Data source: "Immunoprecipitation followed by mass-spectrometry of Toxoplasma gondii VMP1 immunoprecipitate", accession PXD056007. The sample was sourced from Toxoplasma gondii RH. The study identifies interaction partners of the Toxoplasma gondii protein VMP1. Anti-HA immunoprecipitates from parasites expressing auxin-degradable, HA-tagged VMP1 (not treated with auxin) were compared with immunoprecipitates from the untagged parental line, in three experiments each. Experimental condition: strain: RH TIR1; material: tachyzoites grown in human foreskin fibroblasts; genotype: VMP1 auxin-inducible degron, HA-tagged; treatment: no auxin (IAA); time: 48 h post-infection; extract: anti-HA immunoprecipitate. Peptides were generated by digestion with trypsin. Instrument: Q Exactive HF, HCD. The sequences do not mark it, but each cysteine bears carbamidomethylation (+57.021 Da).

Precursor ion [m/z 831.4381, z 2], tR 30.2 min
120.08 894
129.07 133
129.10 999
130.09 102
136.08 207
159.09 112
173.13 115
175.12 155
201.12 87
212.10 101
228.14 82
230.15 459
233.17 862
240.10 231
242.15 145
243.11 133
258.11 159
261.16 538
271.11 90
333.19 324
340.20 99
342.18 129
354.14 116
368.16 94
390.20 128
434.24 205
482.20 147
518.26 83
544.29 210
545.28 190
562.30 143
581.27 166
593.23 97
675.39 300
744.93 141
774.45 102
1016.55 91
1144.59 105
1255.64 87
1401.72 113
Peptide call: FLEQQNQVLQTKW
Estimated confidence: confident, 99%
Alternatives: none found
PTMs: none; Formula: C76H116N20O22; Precursor mass error: +2.6 ppm; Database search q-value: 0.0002; Neutral mass: 1660.862 Da
Peak identities:
120.08  immonium F
159.09  immonium W
228.14  internal QV
230.15  internal TK
233.17  a2
240.10  internal EQ-H2O
242.15  internal LQ
243.11  internal QN
258.11  internal EQ
261.16  b2
333.19  y2
342.18  internal NQV
390.20  b3
434.24  y3
518.26  b4
544.29  y4-H2O
545.28  y4-NH3
562.30  y4
675.39  y5
774.45  y6
1016.55  y8
1255.64  y10-NH3
1401.72  y11